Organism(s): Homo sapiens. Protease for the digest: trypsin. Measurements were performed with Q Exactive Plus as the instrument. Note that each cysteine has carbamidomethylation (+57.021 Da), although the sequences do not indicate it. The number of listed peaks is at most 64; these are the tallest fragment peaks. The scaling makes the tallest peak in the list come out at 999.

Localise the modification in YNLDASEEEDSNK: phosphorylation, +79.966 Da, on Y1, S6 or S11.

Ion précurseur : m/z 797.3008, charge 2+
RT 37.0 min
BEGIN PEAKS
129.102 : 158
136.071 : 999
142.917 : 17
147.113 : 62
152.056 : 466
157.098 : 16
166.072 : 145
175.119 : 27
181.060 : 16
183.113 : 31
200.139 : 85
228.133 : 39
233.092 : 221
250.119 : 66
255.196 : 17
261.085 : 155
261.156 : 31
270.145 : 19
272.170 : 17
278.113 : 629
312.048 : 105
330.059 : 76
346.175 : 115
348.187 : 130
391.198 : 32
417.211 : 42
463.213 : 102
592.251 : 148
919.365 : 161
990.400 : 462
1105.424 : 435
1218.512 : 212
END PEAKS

It sits on S6: YNLDAS(ph)EEEDSNK. The observation of b2 at 278.113 and b3 at 391.198 is consistent with S6 and inconsistent with Y1. Localization to S6 is in line with y3 at 348.187, y4 at 463.213 and y5 at 592.251; localization to S11 is not.

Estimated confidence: near certain, 99%
Ion assignments:
147.113 y1
261.156 y2
348.187 y3
463.213 y4
592.251 y5
278.113 b2
391.198 b3
129.102 y1-H2O
919.365 y8-H3PO4
990.400 y9-H3PO4
1105.424 y10-H3PO4
1218.512 y11-H3PO4
261.085 b2-NH3
250.119 a2
200.139 internal NL-CO
228.133 internal NL